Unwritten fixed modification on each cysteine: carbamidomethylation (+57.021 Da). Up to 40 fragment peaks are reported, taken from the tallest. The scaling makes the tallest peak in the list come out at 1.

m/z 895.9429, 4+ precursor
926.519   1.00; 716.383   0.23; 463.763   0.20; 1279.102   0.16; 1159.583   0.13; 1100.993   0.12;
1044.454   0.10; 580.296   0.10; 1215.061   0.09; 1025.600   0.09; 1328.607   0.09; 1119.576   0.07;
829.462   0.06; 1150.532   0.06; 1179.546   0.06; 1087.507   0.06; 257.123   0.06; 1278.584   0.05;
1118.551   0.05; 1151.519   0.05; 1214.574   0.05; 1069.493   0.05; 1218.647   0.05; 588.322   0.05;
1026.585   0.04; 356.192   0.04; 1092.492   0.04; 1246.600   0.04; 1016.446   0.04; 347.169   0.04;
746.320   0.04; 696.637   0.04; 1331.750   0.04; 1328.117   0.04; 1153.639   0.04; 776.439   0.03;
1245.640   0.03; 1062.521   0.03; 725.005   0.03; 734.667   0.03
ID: GKGGSMHM[+15.9949]YSVKNNFFGGN[+0.9840]GIVGAQVPIGAGLGWR
Match probability: 0.30
Could also be: GKGGSM[+15.9949]HMYSVKNNFFGGN[+0.9840]GIVGAQVPIGAGLGWR [0.30]; GKGGSM[+15.9949]HMYSVKN[+0.9840]NFFGGNGIVGAQVPIGAGLGWR [0.10]; GKGGSM[+15.9949]HMYSVKNN[+0.9840]FFGGNGIVGAQVPIGAGLGWR [0.05]
These differ only in where the modification sits.
Precursor neutral mass: 3579.742 Da
Marked peaks (top candidate):
- 926.519: y9
- 716.383: y7
- 463.763: y9 2+
- 1100.993: b21 2+
- 1044.454: b20 2+
- 1025.600: y10
- 829.462: y8
- 1150.532: b22 2+
- 257.123: internal-GAQ
- 1278.584: b25 2+
- 1214.574: b24 2+
- 588.322: y5
- 356.192: internal-VGAQ
- 1092.492: b21-NH3 2+
- 696.637: b20 3+
- 1328.117: b26 2+
- 1153.639: y11

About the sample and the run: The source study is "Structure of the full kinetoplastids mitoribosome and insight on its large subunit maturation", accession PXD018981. The study's record names Leishmania tarentolae and Trypanosoma cruzi cruzi. Digestion of the proteins employed trypsin. The instrument was Q Exactive.